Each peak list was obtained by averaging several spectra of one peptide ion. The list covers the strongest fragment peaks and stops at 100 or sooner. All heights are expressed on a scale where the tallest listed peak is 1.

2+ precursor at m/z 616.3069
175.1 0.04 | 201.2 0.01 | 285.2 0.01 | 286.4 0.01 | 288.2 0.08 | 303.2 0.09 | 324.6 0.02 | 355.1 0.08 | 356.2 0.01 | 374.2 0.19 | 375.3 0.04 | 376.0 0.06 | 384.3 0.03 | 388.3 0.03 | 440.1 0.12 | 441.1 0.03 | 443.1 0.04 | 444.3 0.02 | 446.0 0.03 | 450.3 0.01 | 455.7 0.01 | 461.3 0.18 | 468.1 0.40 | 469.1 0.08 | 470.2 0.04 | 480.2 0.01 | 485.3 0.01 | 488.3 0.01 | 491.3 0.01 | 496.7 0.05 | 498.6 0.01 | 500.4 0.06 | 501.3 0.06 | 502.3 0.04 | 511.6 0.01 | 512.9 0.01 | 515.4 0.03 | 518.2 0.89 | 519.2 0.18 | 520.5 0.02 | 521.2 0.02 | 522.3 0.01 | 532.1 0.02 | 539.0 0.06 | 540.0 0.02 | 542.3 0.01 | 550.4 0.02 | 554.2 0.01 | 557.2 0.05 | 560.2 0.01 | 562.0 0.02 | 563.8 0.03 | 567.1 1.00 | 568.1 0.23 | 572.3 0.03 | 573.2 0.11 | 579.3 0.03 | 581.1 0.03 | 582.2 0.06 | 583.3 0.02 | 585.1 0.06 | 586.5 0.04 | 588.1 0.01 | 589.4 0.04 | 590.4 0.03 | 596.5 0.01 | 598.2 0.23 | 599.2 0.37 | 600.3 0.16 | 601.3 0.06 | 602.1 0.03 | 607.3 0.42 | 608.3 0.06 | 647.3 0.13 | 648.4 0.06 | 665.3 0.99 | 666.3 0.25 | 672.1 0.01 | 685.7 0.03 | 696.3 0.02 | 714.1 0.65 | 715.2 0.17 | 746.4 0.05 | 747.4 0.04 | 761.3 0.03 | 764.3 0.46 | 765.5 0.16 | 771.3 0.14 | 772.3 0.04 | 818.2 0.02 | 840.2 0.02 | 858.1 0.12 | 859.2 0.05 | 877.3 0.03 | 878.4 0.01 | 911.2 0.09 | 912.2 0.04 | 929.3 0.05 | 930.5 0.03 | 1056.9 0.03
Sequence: Q(-17.03)GADIVFGSAQR 99%
Mods: cyclisation to pyroglutamate on Q1 | Monoisotopic mass: 1230.5993 Da | Share of listed intensity explained: 62% | Backbone bonds with an ion: 9 of 11 | From protein: Glycine dehydrogenase (decarboxylating) (gcvP, P33195) | Residues the ladder does not order: Q1-A3
Explained peaks:
m/z 175.1: y1+
m/z 303.2: y2+
m/z 374.2: y3+
m/z 461.3: y4+
m/z 518.2: y5+
m/z 665.3: y6+
m/z 764.3: y7+
m/z 496.7: y9++
m/z 355.1: b4+
m/z 468.1: b5+
m/z 567.1: b6+
m/z 771.3: b8+
m/z 929.3: b10+
m/z 443.1: y4-H2O+
m/z 647.3: y6-H2O+
m/z 746.4: y7-H2O+
m/z 696.3: b7-H2O+
m/z 440.1: a5+
m/z 607.3: p-H2O++
m/z 375.3: y3+ iso1
m/z 444.3: y4-H2O+ iso1
m/z 469.1: b5+ iso1
m/z 519.2: y5+ iso1
m/z 568.1: b6+ iso1
m/z 648.4: y6-H2O+ iso1
m/z 666.3: y6+ iso1
m/z 772.3: b8+ iso1

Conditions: The origin of the sample is Escherichia coli. Frag. method: CID. Fragment tolerance: 0.5 m/z.